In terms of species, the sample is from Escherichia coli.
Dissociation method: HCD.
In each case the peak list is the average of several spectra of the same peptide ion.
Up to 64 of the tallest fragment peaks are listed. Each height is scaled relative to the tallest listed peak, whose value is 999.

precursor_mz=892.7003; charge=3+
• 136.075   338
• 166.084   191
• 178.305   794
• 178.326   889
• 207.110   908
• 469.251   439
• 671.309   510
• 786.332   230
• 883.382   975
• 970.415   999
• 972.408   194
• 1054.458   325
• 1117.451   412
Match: AYENSFSGN(+0.98)QDVM(+15.99)VM(+15.99)SPDSDFFR
Certainty: 45%
Alternative assignments: AYEN(+0.98)SFSGNQDVM(+15.99)VM(+15.99)SPDSDFFR, 45%
These differ only in where the modification sits.
Protein's organism: Escherichia coli
Assignments, taking the likeliest candidate:
m/z 136.08: immonium Y
m/z 207.11: a2
m/z 469.25: y3
m/z 671.31: y5
m/z 786.33: y6
m/z 883.38: y7
m/z 970.42: y8
m/z 1117.45: y9